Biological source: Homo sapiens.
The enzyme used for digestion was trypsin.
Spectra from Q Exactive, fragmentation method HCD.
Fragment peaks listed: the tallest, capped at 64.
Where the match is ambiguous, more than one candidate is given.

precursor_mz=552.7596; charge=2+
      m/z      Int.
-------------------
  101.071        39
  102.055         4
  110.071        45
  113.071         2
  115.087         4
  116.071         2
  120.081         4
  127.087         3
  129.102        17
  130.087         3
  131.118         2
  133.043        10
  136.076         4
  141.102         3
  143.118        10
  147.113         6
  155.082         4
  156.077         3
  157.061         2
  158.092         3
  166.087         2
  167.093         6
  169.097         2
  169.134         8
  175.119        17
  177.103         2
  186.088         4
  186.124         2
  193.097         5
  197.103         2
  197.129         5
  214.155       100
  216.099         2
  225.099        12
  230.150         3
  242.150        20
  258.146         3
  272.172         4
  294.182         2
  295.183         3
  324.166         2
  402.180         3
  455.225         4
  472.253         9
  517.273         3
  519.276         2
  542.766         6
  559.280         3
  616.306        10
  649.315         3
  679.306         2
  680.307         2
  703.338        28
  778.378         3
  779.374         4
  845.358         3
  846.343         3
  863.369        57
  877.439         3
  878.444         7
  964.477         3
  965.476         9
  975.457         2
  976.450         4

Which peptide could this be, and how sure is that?
- (+57.02)-ALC(+57.02)SGSPAER: 0.85

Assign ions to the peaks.
- 101.071: a1
- 102.055: imm(E)
- 133.043: imm(C(cam))
- 141.102: internal PA-CO
- 158.092: y1-NH3
- 169.097: internal PA
- 175.119: y1
- 214.155: a2
- 242.150: b2
- 402.180: b3
- 455.225: y4-NH3
- 472.253: y4
- 559.280: y5
- 616.306: y6
- 703.338: y7
- 845.358: y8-H2O
- 846.343: y8-NH3
- 863.369: y8
- 976.450: y9

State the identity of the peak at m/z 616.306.
The peak at m/z 616.306 is assigned to y6, which represents the last 6 residues (GSPAER), charge 1+.